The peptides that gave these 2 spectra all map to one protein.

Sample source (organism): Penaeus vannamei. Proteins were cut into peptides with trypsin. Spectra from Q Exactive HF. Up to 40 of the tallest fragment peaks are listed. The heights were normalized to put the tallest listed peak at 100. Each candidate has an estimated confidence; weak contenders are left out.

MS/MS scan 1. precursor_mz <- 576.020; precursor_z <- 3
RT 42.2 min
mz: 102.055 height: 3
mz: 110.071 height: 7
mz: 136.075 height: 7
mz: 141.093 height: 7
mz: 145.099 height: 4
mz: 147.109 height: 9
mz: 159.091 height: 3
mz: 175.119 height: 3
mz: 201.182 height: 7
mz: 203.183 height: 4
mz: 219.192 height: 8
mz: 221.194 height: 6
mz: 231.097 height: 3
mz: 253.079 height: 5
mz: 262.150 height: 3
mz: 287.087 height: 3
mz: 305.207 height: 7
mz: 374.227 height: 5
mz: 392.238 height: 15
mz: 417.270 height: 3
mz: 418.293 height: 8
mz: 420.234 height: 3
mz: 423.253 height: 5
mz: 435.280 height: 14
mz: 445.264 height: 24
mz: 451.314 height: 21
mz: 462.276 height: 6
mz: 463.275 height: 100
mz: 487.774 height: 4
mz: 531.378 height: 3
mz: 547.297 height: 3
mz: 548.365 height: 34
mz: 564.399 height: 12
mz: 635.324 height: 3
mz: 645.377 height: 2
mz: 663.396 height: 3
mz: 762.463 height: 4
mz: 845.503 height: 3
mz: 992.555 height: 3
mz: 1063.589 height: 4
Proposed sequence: [iTRAQ8plex]-LSGTVTEAVLK[iTRAQ8plex]
Confidence in the match: 0.99
Other candidates: n/a
What each peak is:
mz: 102.055 height: 3 label: imm E
mz: 110.071 height: 7 label: n/a
mz: 136.075 height: 7 label: n/a
mz: 141.093 height: 7 label: n/a
mz: 145.099 height: 4 label: n/a
mz: 147.109 height: 9 label: n/a
mz: 159.091 height: 3 label: n/a
mz: 175.119 height: 3 label: n/a
mz: 201.182 height: 7 label: n/a
mz: 203.183 height: 4 label: n/a
mz: 219.192 height: 8 label: n/a
mz: 221.194 height: 6 label: n/a
mz: 231.097 height: 3 label: n/a
mz: 253.079 height: 5 label: n/a
mz: 262.150 height: 3 label: n/a
mz: 287.087 height: 3 label: n/a
mz: 305.207 height: 7 label: n/a
mz: 374.227 height: 5 label: n/a
mz: 392.238 height: 15 label: n/a
mz: 417.270 height: 3 label: n/a
mz: 418.293 height: 8 label: b1
mz: 420.234 height: 3 label: n/a
mz: 423.253 height: 5 label: n/a
mz: 435.280 height: 14 label: n/a
mz: 445.264 height: 24 label: n/a
mz: 451.314 height: 21 label: y1
mz: 462.276 height: 6 label: n/a
mz: 463.275 height: 100 label: n/a
mz: 487.774 height: 4 label: n/a
mz: 531.378 height: 3 label: n/a
mz: 547.297 height: 3 label: n/a
mz: 548.365 height: 34 label: n/a
mz: 564.399 height: 12 label: y2
mz: 635.324 height: 3 label: n/a
mz: 645.377 height: 2 label: b4-18
mz: 663.396 height: 3 label: b4
mz: 762.463 height: 4 label: b5
mz: 845.503 height: 3 label: b6-18
mz: 992.555 height: 3 label: b7
mz: 1063.589 height: 4 label: b8

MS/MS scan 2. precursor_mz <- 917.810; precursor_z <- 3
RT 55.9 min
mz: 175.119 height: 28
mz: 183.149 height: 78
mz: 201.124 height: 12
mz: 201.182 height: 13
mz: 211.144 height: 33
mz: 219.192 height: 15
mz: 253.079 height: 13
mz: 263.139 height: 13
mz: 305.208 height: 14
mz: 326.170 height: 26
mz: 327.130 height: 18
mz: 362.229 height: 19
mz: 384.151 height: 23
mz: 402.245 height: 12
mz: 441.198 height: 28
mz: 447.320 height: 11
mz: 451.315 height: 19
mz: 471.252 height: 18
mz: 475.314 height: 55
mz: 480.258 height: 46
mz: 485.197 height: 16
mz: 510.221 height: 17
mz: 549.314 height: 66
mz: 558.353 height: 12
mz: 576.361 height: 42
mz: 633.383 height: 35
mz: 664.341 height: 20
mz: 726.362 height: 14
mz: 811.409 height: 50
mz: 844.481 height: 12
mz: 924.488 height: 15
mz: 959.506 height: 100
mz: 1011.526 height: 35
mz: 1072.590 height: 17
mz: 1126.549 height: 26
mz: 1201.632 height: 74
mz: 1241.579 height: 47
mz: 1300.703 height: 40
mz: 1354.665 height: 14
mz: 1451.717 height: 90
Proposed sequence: [iTRAQ8plex]-GLTGPNDLEVPIDDSIFDFQVR
Confidence in the match: 0.99
Other candidates: n/a
What each peak is:
mz: 175.119 height: 28 label: y1
mz: 183.149 height: 78 label: internal-PI-28
mz: 201.124 height: 12 label: internal-SI
mz: 201.182 height: 13 label: n/a
mz: 211.144 height: 33 label: internal-PI
mz: 219.192 height: 15 label: n/a
mz: 253.079 height: 13 label: n/a
mz: 263.139 height: 13 label: n/a
mz: 305.208 height: 14 label: n/a
mz: 326.170 height: 26 label: internal-EVP
mz: 327.130 height: 18 label: internal-PND
mz: 362.229 height: 19 label: b1
mz: 384.151 height: 23 label: internal-GPND
mz: 402.245 height: 12 label: y3
mz: 441.198 height: 28 label: internal-PIDD
mz: 447.320 height: 11 label: a2
mz: 451.315 height: 19 label: n/a
mz: 471.252 height: 18 label: n/a
mz: 475.314 height: 55 label: b2
mz: 480.258 height: 46 label: n/a
mz: 485.197 height: 16 label: n/a
mz: 510.221 height: 17 label: n/a
mz: 549.314 height: 66 label: y4
mz: 558.353 height: 12 label: b3-18
mz: 576.361 height: 42 label: b3
mz: 633.383 height: 35 label: b4
mz: 664.341 height: 20 label: y5
mz: 726.362 height: 14 label: y12^2
mz: 811.409 height: 50 label: y6
mz: 844.481 height: 12 label: b6
mz: 924.488 height: 15 label: y7
mz: 959.506 height: 100 label: b7
mz: 1011.526 height: 35 label: y8
mz: 1072.590 height: 17 label: b8
mz: 1126.549 height: 26 label: y9
mz: 1201.632 height: 74 label: b9
mz: 1241.579 height: 47 label: y10
mz: 1300.703 height: 40 label: b10
mz: 1354.665 height: 14 label: y11
mz: 1451.717 height: 90 label: y12

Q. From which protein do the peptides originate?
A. Fibronectin type-III domain-containing protein (C7M84_005575, A0A3R7SUM1).